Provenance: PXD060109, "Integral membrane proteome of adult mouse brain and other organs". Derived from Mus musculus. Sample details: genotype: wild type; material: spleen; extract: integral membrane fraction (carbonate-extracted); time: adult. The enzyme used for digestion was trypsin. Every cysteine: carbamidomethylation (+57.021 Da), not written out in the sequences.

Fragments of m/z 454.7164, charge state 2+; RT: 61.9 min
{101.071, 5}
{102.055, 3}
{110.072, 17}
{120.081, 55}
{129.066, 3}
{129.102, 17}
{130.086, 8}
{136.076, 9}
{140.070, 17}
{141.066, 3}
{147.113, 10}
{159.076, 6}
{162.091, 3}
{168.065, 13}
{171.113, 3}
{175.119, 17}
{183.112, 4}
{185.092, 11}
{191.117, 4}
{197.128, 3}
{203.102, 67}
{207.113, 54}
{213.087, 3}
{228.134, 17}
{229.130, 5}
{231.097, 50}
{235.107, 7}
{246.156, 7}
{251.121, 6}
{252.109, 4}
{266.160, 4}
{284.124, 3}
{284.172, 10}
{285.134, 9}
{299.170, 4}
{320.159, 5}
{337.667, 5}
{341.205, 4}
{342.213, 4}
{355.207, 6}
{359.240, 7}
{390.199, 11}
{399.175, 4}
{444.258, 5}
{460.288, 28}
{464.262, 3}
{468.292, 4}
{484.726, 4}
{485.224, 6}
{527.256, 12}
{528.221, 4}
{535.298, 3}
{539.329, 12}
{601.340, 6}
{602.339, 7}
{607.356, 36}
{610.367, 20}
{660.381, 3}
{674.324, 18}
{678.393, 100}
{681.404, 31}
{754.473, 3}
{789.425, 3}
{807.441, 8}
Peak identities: 120.081 = imm F, 207.113 = a_2, 674.324 = y_5, 129.102 = y_1-18, 110.072 = imm H, 527.256 = y_4, 390.199 = y_3, 147.113 = y_1, 130.086 = y_1-17, 235.107 = b_2, 337.667 = y_5^2, 399.175 = internal FHN, 528.221 = internal FHNE, 102.055 = imm E
Peptide call: SFFHNEK (prob. 0.35)
Precursor neutral mass: 907.418 Da